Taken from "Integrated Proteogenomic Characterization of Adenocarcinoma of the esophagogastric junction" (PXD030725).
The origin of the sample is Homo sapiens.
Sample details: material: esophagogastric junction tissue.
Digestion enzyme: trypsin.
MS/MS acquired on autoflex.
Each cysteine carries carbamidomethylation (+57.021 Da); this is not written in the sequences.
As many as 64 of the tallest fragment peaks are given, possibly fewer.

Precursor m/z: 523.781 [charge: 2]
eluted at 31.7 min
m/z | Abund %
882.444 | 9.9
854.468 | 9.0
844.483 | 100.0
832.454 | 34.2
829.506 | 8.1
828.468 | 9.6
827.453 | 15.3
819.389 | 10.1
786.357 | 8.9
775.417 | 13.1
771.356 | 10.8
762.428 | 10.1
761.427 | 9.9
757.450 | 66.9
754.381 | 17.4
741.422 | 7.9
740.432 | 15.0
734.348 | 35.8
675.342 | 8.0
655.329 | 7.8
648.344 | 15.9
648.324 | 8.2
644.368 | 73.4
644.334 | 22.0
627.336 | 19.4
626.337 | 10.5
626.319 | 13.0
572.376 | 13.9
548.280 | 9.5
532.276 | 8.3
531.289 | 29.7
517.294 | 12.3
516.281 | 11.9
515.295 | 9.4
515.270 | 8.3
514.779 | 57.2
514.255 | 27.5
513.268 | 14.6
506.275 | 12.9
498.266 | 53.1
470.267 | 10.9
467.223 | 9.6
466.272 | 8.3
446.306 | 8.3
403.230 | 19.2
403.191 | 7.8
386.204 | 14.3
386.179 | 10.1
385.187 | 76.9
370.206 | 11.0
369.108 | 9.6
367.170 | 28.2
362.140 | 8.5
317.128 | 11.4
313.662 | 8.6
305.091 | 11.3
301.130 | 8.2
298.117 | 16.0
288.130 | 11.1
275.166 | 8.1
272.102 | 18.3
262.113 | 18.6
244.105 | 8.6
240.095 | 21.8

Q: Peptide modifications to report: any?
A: Yes; oxidation on W1.

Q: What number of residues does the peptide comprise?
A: It has 8 residues.

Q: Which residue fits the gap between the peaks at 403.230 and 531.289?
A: Observed difference: 128.059. Matching residue: glutamine (Q). Residue mass: 128.059.

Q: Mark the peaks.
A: 275.166 [y2], 403.230 [y3], 531.289 [y4], 644.368 [y5], 757.450 [y6], 844.483 [y7], 403.191 [b3], 516.281 [b4], 644.334 [b5], 386.204 [y3-NH3], 514.255 [y4-NH3], 627.336 [y5-NH3], 740.432 [y6-NH3], 827.453 [y7-NH3], 272.102 [b2-H2O], 385.187 [b3-H2O], 498.266 [b4-H2O], 626.337 [b5-H2O], 754.381 [b6-H2O], 882.444 [b7-H2O], 262.113 [a2], 514.779 [prec-H2O++], 515.270 [prec-NH3++], 370.206 [internal LQQ]

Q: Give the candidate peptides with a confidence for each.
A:
1) W(+15.99)SLLQQQK - probable

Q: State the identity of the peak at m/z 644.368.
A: You are looking at y5 at m/z 644.368, which corresponds to the last 5 residues (LQQQK), charge 1+.

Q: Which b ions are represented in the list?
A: b3, b4 and b5.

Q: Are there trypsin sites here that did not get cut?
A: Count: 0.